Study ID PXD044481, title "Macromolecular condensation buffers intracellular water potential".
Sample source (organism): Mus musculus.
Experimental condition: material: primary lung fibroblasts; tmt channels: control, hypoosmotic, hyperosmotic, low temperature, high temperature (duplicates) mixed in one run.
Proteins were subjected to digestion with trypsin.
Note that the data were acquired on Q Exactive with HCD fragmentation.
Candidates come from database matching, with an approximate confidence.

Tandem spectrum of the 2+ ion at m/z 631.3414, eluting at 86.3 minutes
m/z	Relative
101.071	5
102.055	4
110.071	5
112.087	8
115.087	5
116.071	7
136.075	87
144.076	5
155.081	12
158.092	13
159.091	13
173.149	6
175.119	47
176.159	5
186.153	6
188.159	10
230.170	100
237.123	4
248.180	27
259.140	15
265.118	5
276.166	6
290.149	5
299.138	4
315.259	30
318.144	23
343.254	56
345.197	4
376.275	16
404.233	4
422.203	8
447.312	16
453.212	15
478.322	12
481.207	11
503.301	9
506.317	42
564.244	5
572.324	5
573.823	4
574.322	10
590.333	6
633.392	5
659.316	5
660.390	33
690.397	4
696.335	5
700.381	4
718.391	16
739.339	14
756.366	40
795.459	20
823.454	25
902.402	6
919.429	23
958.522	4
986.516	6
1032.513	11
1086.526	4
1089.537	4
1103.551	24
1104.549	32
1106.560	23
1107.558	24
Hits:
* (+229.16)-LYPGYYTR, 0.99
Molecular formula: C58[13C]4H89N12[15N]O15 | Theoretical neutral mass: 1260.6706 Da | Precursor error: -1.8 ppm | Bonds covered: 7 of 7 | Neutral mass: 1260.668 Da | Order not fixed by the main ion series: none
Peak annotations: 175.119 [y1], 276.166 [y2], 659.316 [y5], 756.366 [y6], 919.429 [y7], 343.254 [b1], 506.317 [b2], 660.390 [b4], 823.454 [b5], 986.516 [b6], 158.092 [y1-NH3], 259.140 [y2-NH3], 422.203 [y3-NH3], 739.339 [y6-NH3], 902.402 [y7-NH3], 315.259 [a1], 478.322 [a2], 795.459 [a5], 958.522 [a6], 155.081 [internal-PG], 237.123 [internal-YT-CO], 265.118 [internal-YT], 318.144 [internal-YPG], 481.207 [internal-YPGY], 112.087 [Imm-R-NH3], 136.075 [Imm-Y], 230.170 [whole tag]